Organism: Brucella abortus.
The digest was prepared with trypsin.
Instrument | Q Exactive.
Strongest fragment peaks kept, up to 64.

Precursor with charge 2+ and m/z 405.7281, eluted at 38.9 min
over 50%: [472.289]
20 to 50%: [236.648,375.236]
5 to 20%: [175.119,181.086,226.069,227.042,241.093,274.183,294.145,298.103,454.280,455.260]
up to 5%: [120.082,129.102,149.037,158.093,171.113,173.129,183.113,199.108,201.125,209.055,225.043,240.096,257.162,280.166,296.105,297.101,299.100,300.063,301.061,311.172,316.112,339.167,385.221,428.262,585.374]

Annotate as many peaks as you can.
* 472.289 = y4
* 375.236 = y3
* 236.648 = y4(2+)
* 175.119 = y1
* 454.280 = y4-H2O
* 455.260 = y4-NH3
* 173.129 = internal-TV-CO
* 311.172 = a3
* 199.108 = internal-PT
* 585.374 = y5
* 339.167 = b3
* 257.162 = y2-NH3
* 171.113 = internal-PT-CO
* 158.093 = y1-NH3
* 183.113 = internal-TV-H2O
* 201.125 = internal-TV
* 209.055 = b2-NH3

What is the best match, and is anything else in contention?
[-17.0265]-QNLPTVR - 99%

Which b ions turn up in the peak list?
b3.

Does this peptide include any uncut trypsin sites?
No missed cleavages.